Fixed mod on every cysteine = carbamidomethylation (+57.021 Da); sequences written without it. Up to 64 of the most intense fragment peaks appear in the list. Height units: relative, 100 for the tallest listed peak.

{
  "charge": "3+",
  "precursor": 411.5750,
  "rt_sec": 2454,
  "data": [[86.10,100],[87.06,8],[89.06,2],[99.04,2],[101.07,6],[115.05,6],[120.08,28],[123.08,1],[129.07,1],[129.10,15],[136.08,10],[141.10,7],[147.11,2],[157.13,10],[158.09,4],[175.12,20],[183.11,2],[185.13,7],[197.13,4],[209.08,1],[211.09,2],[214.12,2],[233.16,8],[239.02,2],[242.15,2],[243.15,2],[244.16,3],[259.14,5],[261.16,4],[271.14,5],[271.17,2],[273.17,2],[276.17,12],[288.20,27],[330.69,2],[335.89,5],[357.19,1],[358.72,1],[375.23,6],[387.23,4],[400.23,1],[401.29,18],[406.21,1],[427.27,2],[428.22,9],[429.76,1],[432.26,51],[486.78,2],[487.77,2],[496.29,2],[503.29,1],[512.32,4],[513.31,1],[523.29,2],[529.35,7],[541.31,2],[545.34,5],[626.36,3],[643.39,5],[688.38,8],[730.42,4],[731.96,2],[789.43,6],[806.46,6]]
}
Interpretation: FLK(gg)GGALGVTR (prob. 0.99)
Mods: a diglycine remnant of ubiquitin on K3
Formula: C55H93N17O15
Calculated mass: 1231.7037 Da
Share of listed intensity explained: 65%
Bond coverage: 7 of 10
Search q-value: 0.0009
Neutral mass: 1231.703 Da
Order not shown by the fragments: F1-L2, G4-A6
Annotated peaks: 86.10 -> imm(L/I), 87.06 -> int. GG-CO, 101.07 -> int. GA-CO, 115.05 -> int. GG, 120.08 -> imm(F), 129.07 -> int. GA, 157.13 -> int. AL-CO, 158.09 -> y1-NH3, 175.12 -> y1, 185.13 -> int. AL, 233.16 -> a2, 242.15 -> int. GAL, 243.15 -> b2-H2O, 259.14 -> y2-NH3, 261.16 -> b2, 273.17 -> y5²⁺, 276.17 -> y2, 357.19 -> int. K(gg)GG, 375.23 -> y3, 428.22 -> int. K(gg)GGA, 432.26 -> y4, 486.78 -> y9²⁺, 503.29 -> b3, 545.34 -> y5, 688.38 -> b6, 730.42 -> y8

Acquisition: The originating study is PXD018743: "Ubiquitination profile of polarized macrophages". The origin of the sample is Mus musculus. Recorded for this sample: material: macrophages; treatment: vehicle (PBS); extract: K-ε-GG ubiquitin remnant peptide enrichment. Cleavage enzyme: trypsin. Acquisition: HCD on Q Exactive.